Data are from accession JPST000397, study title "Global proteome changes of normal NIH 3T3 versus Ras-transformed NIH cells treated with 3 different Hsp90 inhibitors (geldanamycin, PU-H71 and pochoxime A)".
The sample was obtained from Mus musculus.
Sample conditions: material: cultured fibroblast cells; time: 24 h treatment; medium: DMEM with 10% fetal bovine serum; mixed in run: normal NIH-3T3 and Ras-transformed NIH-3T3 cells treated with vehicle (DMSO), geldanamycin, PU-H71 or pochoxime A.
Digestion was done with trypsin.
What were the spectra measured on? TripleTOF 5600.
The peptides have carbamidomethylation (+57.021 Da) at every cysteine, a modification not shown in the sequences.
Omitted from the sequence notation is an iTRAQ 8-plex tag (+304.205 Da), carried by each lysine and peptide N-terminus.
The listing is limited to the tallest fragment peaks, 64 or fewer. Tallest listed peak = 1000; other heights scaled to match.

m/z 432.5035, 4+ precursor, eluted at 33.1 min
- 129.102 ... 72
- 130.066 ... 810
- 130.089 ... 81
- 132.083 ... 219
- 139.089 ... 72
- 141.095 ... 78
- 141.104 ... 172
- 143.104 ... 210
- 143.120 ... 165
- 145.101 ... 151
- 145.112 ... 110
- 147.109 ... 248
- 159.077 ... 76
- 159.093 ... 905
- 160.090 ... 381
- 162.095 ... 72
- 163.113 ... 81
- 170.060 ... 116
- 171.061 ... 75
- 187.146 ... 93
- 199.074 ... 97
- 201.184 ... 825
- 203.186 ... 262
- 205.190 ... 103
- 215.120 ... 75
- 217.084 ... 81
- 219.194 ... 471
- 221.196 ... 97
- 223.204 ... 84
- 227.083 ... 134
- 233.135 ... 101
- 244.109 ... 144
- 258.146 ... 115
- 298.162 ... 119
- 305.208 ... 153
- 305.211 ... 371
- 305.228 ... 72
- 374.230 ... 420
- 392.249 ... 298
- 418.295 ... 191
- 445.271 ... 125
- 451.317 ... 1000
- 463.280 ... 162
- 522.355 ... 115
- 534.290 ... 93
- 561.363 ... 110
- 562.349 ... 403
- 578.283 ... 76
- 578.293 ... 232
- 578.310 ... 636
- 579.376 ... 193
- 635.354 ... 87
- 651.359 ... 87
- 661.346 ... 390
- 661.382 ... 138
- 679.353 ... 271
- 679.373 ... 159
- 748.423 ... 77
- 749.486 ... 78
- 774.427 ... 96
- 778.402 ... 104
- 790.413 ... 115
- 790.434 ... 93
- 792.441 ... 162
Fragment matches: [(451.317, "y1"), (579.376, "y2"), (749.486, "y4"), (392.249, "b1"), (463.280, "b2"), (578.310, "b3"), (679.353, "b4"), (792.441, "b5"), (561.363, "y2-H2O"), (562.349, "y2-NH3"), (445.271, "b2-H2O"), (661.346, "b4-H2O"), (774.427, "b5-H2O"), (651.359, "a4"), (159.093, "imm(W)"), (305.211, "tag ion")]
Top candidate: SADTLWGIQK
Confidence: near certain
PTMs: only the fixed ones | Elemental formula: C64[13C]14H127N19[15N]2O22 | Share of listed intensity explained: 39% | Cleavages seen: 8 of 9 | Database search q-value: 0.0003 | Protein match: L-lactate dehydrogenase A chain (Ldha, P06151) | Protein positions: 319-328 | Protein's organism: Mus musculus | Neutral mass: 1725.985 Da | Order taken from the database: G7-I8